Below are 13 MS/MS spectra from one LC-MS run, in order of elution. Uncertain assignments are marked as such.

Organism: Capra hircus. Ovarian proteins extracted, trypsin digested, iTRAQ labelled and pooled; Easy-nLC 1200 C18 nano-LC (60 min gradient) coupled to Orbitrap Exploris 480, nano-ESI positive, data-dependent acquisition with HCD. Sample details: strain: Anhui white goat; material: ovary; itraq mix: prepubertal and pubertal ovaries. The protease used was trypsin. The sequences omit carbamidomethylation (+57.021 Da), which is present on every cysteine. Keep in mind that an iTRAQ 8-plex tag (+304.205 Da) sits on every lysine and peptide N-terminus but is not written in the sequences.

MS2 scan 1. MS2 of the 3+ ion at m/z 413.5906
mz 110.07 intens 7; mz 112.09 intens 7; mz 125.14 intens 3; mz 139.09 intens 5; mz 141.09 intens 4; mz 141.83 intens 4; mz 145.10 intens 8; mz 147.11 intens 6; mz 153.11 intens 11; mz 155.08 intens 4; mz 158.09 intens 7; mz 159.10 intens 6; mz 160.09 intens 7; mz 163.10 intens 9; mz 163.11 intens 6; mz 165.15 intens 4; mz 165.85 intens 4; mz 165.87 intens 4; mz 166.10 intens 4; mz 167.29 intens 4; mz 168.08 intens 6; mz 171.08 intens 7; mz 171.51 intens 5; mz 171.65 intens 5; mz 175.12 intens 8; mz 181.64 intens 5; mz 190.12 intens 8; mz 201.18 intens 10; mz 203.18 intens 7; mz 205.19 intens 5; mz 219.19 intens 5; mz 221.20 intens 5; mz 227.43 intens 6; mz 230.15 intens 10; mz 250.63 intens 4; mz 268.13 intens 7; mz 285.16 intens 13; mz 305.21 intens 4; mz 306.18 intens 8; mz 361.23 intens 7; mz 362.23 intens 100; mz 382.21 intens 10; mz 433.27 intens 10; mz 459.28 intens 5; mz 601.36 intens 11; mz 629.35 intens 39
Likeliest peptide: none found

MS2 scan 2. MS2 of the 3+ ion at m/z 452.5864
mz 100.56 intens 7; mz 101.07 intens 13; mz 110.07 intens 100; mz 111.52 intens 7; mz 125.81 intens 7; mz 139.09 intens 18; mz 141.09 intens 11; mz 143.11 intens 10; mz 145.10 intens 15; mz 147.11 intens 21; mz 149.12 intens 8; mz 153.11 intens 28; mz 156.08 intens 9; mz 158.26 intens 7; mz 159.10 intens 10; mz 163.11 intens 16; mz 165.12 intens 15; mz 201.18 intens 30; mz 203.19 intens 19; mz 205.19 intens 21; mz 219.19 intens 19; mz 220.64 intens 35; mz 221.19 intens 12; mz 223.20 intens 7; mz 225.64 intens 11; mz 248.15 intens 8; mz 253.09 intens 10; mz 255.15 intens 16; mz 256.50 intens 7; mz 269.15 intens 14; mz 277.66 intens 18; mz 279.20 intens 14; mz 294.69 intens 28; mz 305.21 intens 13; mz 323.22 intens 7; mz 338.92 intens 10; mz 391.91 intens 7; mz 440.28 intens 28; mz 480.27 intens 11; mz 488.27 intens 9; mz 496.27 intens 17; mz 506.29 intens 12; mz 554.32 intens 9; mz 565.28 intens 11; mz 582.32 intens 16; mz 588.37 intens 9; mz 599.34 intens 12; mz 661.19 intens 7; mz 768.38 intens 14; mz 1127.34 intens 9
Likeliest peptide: unassigned

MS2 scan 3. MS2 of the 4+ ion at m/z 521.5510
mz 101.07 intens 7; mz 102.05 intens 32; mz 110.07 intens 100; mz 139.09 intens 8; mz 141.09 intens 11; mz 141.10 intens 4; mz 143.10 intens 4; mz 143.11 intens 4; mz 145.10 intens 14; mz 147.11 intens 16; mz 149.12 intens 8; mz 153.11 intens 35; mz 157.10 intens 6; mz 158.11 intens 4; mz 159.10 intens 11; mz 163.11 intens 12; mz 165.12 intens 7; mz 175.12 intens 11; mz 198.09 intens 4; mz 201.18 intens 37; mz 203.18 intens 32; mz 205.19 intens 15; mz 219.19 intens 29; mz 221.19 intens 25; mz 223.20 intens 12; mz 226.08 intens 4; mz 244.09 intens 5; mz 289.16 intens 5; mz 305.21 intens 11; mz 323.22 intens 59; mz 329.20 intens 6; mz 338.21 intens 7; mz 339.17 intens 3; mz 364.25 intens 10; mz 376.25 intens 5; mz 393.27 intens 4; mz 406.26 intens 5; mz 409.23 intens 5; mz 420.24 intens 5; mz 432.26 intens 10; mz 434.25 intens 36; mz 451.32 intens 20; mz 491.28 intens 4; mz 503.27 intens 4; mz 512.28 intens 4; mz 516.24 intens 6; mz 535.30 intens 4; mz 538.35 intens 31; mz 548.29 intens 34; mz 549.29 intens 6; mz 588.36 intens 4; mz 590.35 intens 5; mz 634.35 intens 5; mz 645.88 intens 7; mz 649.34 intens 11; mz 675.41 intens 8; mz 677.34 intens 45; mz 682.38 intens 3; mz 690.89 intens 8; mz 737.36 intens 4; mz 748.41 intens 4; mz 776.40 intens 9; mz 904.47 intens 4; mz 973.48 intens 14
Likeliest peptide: EGEVQKESHK (prob. 30%); something unlisted (prob. 70%)
Annotation: y1 +K = 451.32 | y3 +SH = 675.41 | y3^2 = 338.21 | b1 +E = 434.25 | b2 +G = 491.28 | b8^2 = 748.41 | y3-18^2 = 329.20 | a1 = 406.26 | Imm-Q = 101.07 | Imm-E = 102.05 | Imm-H = 110.07 | tag ion = 305.21

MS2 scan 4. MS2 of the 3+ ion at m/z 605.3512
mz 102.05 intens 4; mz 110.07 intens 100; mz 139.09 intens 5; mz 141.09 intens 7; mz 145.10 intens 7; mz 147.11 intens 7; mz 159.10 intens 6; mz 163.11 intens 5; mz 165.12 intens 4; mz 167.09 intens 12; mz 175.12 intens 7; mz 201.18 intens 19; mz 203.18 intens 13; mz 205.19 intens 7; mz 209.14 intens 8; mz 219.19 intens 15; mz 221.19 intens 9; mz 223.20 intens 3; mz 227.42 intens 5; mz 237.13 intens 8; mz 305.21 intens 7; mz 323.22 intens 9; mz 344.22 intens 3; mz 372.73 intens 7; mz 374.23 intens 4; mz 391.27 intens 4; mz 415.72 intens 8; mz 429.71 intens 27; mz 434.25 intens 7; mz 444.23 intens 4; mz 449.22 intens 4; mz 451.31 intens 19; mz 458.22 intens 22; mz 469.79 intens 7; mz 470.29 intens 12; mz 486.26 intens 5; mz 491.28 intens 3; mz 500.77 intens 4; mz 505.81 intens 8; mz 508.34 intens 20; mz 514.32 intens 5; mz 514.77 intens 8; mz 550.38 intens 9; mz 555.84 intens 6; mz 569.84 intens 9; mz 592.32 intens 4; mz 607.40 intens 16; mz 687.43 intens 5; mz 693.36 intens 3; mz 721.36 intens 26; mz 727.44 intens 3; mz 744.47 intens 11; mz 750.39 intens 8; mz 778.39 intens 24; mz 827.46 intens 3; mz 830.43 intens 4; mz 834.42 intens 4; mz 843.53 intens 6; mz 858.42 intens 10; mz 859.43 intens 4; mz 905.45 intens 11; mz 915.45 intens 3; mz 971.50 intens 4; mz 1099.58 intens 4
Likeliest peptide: unknown

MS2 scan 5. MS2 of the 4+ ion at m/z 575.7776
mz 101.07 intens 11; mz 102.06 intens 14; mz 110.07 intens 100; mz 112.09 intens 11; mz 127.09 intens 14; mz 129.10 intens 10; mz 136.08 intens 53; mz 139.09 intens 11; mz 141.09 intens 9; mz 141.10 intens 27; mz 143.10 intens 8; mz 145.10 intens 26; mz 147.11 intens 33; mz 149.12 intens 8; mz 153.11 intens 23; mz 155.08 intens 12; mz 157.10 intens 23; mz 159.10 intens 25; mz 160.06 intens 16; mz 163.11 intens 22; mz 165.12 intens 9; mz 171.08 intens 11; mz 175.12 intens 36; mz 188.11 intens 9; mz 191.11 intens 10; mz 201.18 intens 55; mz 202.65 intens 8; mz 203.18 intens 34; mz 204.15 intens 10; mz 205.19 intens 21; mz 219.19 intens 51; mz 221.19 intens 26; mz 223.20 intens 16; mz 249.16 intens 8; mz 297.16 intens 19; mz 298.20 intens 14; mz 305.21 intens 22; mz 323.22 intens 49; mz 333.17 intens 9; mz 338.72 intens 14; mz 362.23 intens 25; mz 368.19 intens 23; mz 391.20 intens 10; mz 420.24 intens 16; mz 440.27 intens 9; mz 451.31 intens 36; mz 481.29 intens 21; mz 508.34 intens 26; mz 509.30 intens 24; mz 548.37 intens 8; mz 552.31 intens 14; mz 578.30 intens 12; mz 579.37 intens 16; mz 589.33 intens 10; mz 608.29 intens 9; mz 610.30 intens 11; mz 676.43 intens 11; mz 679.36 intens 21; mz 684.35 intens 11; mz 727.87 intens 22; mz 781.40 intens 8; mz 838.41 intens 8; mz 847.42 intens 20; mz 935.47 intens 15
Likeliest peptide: unidentified

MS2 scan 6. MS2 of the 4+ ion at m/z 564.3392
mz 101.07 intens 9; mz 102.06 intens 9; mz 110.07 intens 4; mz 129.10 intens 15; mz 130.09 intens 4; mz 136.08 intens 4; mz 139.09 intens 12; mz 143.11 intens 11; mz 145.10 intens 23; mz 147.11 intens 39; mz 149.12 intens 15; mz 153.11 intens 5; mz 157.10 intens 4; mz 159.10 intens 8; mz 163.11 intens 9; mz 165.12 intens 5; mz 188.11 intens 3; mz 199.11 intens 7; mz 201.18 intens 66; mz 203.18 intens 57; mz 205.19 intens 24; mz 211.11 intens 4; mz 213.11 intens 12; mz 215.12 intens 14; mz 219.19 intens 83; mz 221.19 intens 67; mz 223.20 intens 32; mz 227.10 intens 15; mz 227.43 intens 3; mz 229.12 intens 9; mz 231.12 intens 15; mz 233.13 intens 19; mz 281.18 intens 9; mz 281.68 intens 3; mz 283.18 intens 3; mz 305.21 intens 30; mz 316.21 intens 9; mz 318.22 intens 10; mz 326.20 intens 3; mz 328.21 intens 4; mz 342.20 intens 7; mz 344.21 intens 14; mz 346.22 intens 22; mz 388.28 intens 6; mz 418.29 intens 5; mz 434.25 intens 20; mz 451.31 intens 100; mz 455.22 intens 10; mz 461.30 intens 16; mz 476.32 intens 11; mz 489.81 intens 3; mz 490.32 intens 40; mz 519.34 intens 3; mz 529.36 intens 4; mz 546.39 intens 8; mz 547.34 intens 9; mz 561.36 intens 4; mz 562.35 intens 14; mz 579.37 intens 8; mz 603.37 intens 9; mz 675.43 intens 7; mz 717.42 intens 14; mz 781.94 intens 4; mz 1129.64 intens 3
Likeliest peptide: ELKPELDELQK (prob. 99%)
Monoisotopic mass: 2253.3348 Da
Explained intensity: 28%
Stretches of unproven order: P4-E5, L6-D7
Annotation: y1 +K = 451.31 | y2 +Q = 579.37 | b1 +E = 434.25 | b2 +L = 547.34 | b3^2 +K = 490.32 | b5^2 +PE = 603.37 | b7^2 +LD = 717.42 | b8^2 +E = 781.94 | y2-18 = 561.36 | y2-17 = 562.35 | y2-17^2 = 281.68 | y3-17 = 675.43 | a2 = 519.34 | Imm-Q = 101.07 | Imm-E = 102.06 | tag ion = 305.21

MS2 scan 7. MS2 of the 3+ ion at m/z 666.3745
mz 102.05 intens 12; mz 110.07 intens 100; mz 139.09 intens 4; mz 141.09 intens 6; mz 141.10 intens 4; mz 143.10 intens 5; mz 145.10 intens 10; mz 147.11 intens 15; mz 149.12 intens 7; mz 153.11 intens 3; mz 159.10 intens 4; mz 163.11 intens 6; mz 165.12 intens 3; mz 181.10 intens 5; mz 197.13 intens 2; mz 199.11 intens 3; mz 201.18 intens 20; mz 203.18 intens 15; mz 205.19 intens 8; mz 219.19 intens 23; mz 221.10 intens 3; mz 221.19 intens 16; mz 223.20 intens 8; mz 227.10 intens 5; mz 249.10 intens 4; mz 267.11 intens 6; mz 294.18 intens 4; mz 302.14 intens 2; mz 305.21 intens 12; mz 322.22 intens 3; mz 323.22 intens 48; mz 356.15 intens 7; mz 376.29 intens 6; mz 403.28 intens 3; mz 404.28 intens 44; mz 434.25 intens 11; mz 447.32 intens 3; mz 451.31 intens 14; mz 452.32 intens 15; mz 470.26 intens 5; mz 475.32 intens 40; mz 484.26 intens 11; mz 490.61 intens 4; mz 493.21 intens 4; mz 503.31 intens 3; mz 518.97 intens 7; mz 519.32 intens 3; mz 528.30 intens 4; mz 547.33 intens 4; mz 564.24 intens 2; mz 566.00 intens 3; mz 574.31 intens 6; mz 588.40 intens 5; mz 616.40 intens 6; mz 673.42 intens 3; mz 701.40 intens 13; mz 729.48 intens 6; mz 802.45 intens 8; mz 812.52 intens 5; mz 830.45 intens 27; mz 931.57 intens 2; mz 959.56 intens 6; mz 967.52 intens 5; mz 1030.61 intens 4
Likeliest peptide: no peptide assigned

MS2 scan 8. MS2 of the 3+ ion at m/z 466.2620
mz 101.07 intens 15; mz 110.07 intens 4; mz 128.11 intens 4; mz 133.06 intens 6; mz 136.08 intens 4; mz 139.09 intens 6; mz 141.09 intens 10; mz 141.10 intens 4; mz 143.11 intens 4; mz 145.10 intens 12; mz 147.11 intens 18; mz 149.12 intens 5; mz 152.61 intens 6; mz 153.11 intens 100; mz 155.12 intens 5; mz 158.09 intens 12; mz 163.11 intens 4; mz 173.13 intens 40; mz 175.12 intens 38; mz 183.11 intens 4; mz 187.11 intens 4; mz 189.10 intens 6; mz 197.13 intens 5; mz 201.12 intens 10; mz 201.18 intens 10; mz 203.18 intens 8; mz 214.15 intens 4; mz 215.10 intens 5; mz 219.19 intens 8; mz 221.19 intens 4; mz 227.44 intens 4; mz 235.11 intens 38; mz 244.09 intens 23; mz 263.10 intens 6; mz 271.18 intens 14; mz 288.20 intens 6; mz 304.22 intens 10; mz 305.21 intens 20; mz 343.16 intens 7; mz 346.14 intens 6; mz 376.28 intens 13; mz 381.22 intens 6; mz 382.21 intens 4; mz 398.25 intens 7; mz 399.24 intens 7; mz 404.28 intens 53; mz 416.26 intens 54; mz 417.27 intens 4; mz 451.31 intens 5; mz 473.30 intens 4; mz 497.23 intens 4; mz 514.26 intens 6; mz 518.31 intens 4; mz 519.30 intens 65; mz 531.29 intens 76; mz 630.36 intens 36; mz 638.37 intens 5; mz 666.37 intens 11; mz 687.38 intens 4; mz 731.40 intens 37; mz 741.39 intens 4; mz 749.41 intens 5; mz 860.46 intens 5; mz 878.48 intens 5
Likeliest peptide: no confident match

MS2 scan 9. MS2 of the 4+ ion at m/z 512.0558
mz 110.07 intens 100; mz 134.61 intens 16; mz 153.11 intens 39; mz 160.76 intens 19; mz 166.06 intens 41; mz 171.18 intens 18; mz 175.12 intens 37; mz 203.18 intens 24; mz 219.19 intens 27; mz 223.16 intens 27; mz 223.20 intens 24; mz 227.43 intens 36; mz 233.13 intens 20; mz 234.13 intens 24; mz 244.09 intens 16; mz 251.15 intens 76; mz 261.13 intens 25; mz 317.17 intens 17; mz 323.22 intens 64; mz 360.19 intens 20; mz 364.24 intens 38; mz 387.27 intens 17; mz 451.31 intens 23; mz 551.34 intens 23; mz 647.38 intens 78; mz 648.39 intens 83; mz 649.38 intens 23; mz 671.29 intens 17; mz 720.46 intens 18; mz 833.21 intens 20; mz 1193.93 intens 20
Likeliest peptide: none found

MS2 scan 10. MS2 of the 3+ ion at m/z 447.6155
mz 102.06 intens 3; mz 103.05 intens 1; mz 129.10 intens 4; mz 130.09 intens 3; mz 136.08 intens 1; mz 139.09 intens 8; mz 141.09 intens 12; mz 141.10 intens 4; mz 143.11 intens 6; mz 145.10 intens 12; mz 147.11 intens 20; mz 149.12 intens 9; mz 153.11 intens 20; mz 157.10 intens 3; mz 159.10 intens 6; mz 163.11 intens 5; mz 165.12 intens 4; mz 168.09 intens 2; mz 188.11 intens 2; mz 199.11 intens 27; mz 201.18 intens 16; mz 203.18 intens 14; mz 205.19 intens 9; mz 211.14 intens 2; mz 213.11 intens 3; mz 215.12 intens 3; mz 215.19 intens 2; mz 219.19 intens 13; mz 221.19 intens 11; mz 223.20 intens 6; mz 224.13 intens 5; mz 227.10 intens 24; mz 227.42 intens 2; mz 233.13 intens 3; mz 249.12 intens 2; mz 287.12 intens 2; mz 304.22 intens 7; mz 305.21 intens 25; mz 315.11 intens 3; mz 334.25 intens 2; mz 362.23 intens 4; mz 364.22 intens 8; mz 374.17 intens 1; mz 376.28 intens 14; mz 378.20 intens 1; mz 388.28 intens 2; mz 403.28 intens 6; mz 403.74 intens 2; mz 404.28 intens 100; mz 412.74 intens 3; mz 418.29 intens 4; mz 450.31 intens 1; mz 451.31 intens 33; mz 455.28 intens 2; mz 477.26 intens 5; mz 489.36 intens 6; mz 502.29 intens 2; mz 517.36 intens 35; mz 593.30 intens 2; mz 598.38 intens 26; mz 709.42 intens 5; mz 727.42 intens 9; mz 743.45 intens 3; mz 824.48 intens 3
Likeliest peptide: no confident match

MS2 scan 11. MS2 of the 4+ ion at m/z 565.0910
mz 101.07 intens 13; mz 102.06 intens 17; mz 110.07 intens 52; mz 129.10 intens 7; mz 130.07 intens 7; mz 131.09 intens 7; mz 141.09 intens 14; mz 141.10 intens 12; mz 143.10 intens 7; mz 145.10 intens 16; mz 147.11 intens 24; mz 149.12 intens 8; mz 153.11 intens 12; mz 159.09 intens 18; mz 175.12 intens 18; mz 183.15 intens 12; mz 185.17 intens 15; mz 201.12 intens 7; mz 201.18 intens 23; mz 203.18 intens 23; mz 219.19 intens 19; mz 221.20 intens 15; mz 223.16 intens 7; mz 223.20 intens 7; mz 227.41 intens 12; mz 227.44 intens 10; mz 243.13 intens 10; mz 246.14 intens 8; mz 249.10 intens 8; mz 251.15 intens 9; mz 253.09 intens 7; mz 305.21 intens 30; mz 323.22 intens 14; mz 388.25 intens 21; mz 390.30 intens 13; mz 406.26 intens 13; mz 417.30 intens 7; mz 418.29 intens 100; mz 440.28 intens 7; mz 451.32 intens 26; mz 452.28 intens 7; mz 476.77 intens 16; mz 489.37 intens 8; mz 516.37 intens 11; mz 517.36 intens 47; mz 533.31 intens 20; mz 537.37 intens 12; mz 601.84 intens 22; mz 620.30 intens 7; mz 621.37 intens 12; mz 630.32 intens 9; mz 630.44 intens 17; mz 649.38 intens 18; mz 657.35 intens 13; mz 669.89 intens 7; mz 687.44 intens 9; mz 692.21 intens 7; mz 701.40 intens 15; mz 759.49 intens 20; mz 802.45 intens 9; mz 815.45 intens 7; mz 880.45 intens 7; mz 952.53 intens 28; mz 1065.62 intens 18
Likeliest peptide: LREVPRHLLVCEK (prob. 30%); LVLEIIHRIPTNEHLR (prob. 10%); something unlisted (prob. 60%)
Annotation (top candidate): y1 +K = 451.32 | y5 = 952.53 | y5^2 = 476.77 | y6 +L = 1065.62 | y6^2 = 533.31 | y7^2 +H = 601.84 | b1 +L = 418.29 | a1 = 390.30 | Imm-E = 102.06 | Imm-H = 110.07 | tag ion = 305.21

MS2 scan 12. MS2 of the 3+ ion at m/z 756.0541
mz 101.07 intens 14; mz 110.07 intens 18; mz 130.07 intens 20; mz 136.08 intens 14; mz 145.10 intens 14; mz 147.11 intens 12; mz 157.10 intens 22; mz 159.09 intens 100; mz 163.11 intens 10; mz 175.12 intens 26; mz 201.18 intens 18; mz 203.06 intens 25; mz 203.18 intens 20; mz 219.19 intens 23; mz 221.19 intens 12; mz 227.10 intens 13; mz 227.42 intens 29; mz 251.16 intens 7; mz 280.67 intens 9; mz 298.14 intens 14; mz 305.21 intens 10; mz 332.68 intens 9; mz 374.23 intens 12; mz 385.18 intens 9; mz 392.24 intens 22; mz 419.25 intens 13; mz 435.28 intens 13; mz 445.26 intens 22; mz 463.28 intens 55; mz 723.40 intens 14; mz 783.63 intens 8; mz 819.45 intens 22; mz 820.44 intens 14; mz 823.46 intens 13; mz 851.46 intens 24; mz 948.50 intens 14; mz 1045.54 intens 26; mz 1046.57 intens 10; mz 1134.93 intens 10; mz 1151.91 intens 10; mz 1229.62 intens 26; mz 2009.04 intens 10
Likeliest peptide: SAPYQWPSPEASIELMR (prob. 95%)
Monoisotopic mass: 2265.1407 Da
Explained intensity: 56%
Stretches of unproven order: P3-Y4, P7-S8, P9-E10, A11-E14, L15-M16
Annotation: y1 +R = 175.12 | y3 +LM = 419.25 | y7 = 819.45 | y9 +PE = 1045.54 | y11 +PS = 1229.62 | b1 +S = 392.24 | b2 +A = 463.28 | b4 +PY = 723.40 | b5 +Q = 851.46 | b2-18 = 445.26 | a2 = 435.28 | a5 = 823.46 | PE internal = 227.10 | PEA internal = 298.14 | Imm-Q = 101.07 | Imm-Y = 136.08 | Imm-W = 159.09 | tag ion = 305.21

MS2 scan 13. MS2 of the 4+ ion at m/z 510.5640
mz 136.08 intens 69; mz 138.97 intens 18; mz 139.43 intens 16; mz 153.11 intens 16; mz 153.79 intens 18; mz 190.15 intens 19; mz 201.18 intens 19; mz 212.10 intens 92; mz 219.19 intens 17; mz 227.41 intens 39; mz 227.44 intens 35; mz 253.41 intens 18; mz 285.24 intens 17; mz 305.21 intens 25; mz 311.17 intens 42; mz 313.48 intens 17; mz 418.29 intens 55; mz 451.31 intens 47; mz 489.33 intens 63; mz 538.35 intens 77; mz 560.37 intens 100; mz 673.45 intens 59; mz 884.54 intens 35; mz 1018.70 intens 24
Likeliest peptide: LAALPNVYELISK (prob. 95%)
Monoisotopic mass: 2038.2288 Da
Explained intensity: 66%
Stretches of unproven order: P5-N6, V7-I11
Annotation: y1 +K = 451.31 | y2 +S = 538.35 | b1 +L = 418.29 | b2 +A = 489.33 | b3 +A = 560.37 | b4 +L = 673.45 | b6 +PN = 884.54 | PN internal = 212.10 | Imm-Y = 136.08 | tag ion = 305.21